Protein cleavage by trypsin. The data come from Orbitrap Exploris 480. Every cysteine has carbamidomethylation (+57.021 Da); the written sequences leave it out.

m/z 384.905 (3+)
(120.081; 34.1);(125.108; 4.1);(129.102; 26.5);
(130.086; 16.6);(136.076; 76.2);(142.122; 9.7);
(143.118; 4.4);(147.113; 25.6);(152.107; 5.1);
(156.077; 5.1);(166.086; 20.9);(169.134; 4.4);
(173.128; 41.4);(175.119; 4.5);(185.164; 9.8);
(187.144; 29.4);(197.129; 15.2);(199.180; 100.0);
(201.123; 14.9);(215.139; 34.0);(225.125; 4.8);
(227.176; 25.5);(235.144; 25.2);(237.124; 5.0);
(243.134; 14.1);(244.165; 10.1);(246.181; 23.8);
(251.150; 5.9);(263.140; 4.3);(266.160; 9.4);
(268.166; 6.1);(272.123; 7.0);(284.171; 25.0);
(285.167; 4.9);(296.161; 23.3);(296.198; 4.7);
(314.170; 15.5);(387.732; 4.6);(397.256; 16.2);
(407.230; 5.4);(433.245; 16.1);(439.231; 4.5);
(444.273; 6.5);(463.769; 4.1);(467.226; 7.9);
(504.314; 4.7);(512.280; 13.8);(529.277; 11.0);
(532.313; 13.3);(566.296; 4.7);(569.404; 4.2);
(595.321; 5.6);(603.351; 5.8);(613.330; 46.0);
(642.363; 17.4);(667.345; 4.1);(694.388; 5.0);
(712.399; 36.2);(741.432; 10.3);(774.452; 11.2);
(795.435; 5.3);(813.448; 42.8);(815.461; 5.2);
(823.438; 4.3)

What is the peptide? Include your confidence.
1. LILTVTDLHK, probability 99%

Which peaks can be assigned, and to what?
199.180 -> a2 | 613.330 -> y5 | 813.448 -> y7 | 712.399 -> y6 | 129.102 -> y1-H2O | 147.113 -> y1 | 227.176 -> b2 | 284.171 -> y2 | 130.086 -> y1-NH3 | 397.256 -> y3 | 512.280 -> y4 | 266.160 -> y2-H2O | 467.226 -> int(TDLH) | 595.321 -> y5-H2O | 407.230 -> y7^2 | 795.435 -> y7-H2O | 694.388 -> y6-H2O | 463.769 -> y8^2

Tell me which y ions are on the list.
y1, y2, y3, y4, y5, y6, y7 and y8.

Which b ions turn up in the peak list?
b2.